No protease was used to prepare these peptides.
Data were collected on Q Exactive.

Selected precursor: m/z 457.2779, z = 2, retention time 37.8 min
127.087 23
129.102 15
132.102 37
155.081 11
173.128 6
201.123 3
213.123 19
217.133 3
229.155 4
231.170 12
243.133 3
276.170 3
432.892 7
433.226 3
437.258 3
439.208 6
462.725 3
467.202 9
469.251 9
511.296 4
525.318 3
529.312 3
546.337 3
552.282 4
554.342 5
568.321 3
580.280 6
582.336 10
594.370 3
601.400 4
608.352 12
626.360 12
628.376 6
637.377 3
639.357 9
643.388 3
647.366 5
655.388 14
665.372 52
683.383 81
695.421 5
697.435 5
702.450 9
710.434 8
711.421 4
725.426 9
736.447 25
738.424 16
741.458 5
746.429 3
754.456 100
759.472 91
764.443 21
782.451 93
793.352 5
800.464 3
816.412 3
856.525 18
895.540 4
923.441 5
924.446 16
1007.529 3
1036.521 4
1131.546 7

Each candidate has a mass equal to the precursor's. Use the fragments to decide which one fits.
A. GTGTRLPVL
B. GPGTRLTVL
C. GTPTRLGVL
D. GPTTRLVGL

The answer is GPGTRLTVL, option B.

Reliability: very high, 99%
Assigned peaks:
m/z 127.087: a2
m/z 132.102: y1
m/z 155.081: b2
m/z 173.128: internal TV-CO
m/z 201.123: internal TV
m/z 231.170: y2
m/z 469.251: b5
m/z 525.318: internal PGTRL
m/z 554.342: a6
m/z 582.336: b6
m/z 601.400: y5
m/z 626.360: internal PGTRLT
m/z 655.388: a7
m/z 665.372: b7-H2O
m/z 683.383: b7
m/z 702.450: y6
m/z 741.458: y7-H2O
m/z 754.456: a8
m/z 759.472: y7
m/z 764.443: b8-H2O
m/z 782.451: b8
m/z 856.525: y8